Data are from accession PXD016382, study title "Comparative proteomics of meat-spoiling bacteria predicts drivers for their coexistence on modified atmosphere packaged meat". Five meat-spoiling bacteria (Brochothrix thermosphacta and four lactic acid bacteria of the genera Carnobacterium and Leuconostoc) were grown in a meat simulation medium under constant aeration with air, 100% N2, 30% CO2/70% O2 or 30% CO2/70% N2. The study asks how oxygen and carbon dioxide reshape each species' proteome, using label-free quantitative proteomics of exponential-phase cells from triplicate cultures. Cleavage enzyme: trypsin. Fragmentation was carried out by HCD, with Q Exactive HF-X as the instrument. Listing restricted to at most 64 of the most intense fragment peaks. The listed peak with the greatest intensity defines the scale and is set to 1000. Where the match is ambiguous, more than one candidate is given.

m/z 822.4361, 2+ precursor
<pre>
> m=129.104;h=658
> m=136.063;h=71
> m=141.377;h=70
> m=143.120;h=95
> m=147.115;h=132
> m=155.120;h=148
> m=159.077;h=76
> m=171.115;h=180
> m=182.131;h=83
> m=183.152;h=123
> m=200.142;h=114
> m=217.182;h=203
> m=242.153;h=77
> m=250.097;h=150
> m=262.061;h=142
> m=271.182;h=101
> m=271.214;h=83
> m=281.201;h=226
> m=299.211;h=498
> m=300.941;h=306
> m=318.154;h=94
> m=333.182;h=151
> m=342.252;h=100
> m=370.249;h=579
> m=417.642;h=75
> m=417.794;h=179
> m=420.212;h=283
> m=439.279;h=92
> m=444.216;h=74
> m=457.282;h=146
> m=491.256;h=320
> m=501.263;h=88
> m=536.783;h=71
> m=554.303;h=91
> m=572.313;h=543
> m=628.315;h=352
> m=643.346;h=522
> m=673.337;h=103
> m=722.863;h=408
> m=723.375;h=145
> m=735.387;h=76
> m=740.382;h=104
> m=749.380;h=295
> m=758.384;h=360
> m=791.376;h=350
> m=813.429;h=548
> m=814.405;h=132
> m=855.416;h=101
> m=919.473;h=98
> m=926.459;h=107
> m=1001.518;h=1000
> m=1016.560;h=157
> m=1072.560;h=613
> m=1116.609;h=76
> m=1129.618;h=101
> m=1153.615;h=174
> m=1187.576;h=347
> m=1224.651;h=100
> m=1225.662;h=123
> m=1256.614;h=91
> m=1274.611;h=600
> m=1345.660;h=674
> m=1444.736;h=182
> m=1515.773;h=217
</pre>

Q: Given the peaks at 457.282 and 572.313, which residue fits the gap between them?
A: The spacing of 115.031 matches aspartate (D), whose residue mass is 115.027.

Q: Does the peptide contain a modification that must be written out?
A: No, nothing to report.

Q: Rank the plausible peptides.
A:
1. KAVASDAPIYHASGEK (0.99)

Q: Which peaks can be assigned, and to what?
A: 129.104 is y1-H2O, 143.120 is internal AV-CO, 147.115 is y1, 159.077 is internal AS, 171.115 is internal AV, 182.131 is b2-H2O, 200.142 is b2, 242.153 is internal AVA, 271.214 is a3, 281.201 is b3-H2O, 299.211 is b3, 333.182 is y3, 342.252 is a4, 370.249 is b4, 420.212 is y4, 439.279 is b5-H2O, 444.216 is y8-NH3²⁺, 457.282 is b5, 491.256 is y5, 501.263 is y9²⁺, 536.783 is y10²⁺, 554.303 is b6-H2O, 572.313 is b6, 628.315 is y6, 643.346 is b7, 673.337 is y13²⁺, 722.863 is y14²⁺, 723.375 is b8-NH3, 740.382 is b15-H2O²⁺, 749.380 is b15²⁺, 758.384 is y15²⁺, 791.376 is y7, 813.429 is parent-H2O²⁺, 1001.518 is y9, 1016.560 is b10, 1072.560 is y10, 1153.615 is b11, 1187.576 is y11, 1224.651 is b12, 1225.662 is b12 M+1, 1256.614 is y12-H2O, 1274.611 is y12, 1345.660 is y13, 1444.736 is y14, 1515.773 is y15

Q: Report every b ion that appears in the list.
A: b2, b3, b4, b5, b6, b7, b10, b11, b12 and b15.